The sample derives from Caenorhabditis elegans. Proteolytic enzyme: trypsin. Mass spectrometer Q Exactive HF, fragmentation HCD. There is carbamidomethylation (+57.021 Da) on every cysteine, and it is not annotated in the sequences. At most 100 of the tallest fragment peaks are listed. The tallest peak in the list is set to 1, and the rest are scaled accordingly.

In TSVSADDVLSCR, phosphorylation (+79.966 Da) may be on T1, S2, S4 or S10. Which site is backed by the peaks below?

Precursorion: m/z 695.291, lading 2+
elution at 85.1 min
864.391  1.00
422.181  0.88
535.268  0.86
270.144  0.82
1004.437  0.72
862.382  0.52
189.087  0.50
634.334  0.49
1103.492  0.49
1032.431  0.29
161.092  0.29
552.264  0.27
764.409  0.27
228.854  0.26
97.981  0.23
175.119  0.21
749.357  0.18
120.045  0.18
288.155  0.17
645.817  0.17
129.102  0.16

Position of the modification: S4. Written out: TSVS(+79.97)ADDVLSCR. The ion evidence from b2 at 189.087 and b3 at 288.155 matches a modified S4 and not a modification on S2. Take b2 at 189.087 and b3 at 288.155: this evidence fits S4 and not T1. For y3 at 422.181, y4 at 535.268 and y7 at 864.391, S4 gives a match and placement on S10 gives none.

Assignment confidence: near certain, 99%
Interpreted peaks: 161.09 [a2], 175.12 [y1], 189.09 [b2], 270.14 [b3-H2O], 288.16 [b3], 422.18 [y3], 535.27 [y4], 552.26 [y10-H3PO4++], 634.33 [y5], 749.36 [y6], 864.39 [y7], 1004.44 [y9-H3PO4]